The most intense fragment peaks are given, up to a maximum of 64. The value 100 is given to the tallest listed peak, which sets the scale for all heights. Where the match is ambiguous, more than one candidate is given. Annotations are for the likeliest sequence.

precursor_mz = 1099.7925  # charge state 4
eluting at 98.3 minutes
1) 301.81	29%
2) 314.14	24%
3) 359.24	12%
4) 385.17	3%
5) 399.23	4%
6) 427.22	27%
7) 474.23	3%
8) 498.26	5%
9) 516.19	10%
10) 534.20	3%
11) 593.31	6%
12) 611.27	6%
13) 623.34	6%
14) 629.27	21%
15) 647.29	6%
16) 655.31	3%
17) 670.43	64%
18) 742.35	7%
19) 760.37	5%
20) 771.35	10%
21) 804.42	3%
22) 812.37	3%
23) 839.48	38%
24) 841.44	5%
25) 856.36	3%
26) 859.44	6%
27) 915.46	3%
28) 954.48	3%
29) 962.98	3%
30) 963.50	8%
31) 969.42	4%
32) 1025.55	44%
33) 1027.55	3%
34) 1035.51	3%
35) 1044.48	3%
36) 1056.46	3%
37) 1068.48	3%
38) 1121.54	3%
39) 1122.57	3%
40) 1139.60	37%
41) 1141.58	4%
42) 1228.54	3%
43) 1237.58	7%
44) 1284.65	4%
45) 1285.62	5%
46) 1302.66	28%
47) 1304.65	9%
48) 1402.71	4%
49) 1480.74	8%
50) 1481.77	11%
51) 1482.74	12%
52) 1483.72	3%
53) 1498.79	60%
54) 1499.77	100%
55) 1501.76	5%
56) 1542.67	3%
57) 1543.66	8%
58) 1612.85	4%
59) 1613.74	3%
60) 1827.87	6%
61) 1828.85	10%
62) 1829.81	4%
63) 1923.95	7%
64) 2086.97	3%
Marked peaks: nothing assigned
Proposed sequence: unidentified
Measured neutral mass: 4395.141 Da

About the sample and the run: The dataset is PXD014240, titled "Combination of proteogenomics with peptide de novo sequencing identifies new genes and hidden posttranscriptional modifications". Biological source: Sordaria macrospora. Conditions of this sample: strain: R19027 (wild type); genotype: wild type; genome: PRJNA391581; material: mycelium; time: 7 days; medium: BMM liquid medium; method: trypsin digestion, pH 8. Protein digestion was performed with trypsin.